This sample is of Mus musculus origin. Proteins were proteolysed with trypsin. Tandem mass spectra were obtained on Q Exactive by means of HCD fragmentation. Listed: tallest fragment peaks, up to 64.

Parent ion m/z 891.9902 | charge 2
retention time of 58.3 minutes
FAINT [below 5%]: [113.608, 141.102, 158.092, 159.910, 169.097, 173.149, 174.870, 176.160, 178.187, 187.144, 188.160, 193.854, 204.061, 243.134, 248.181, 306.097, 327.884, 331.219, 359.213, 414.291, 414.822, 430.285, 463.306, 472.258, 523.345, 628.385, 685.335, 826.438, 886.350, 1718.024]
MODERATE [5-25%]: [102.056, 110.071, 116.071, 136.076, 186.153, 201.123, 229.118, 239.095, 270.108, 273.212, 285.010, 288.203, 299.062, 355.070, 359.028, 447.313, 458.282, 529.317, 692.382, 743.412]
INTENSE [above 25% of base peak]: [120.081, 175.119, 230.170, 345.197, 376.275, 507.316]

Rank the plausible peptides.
{"[TMT6plex]-DIAVDTLFGDMK[TMT6plex]": 0.99}

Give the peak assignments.
376.275 = y1; 507.316 = y2; 826.438 = y5; 345.197 = b1; 458.282 = b2; 529.317 = b3; 628.385 = b4; 743.412 = b5; 430.285 = a2; 120.081 = imm(F); 230.170 = cleaved tag

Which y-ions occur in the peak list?
y1, y2 and y5.

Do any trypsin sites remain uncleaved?
No, none.

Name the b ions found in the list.
b1, b2, b3, b4 and b5.

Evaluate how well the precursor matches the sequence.
theoretical_mz=891.9892; error=+1.1 ppm.